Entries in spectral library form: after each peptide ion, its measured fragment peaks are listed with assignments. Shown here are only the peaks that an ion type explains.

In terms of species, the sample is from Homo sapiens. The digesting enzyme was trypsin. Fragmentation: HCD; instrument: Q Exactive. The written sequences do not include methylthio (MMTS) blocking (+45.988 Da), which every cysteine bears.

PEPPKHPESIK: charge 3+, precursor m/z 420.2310
* 102.0553 -> 0.04 <imm E>;
* 110.0717 -> 0.16 <imm H>;
* 129.1023 -> 0.51 <y1-H2O>;
* 130.0861 -> 0.27 <y1-NH3>;
* 147.1128 -> 0.29 <y1>;
* 199.1076 -> 1.00 <a2>;
* 226.1550 -> 0.24 <internal PK>;
* 227.1023 -> 0.33 <b2>;
* 235.1193 -> 0.04 <internal HP>;
* 260.1967 -> 0.04 <y2>;
* 296.1238 -> 0.04 <internal PES-H2O>;
* 314.1353 -> 0.14 <internal PES>;
* 323.2070 -> 0.18 <internal PPK>;
* 347.2280 -> 0.04 <y3>;
* 468.2734 -> 0.06 <y8^2+>;
* 516.7941 -> 0.18 <y9^2+>;
* 573.3245 -> 0.35 <y5>;
* 692.3734 -> 0.05 <y6-H2O>;
* 710.3844 -> 0.06 <y6>;
* 935.5251 -> 0.05 <y8>
Certainty: 99%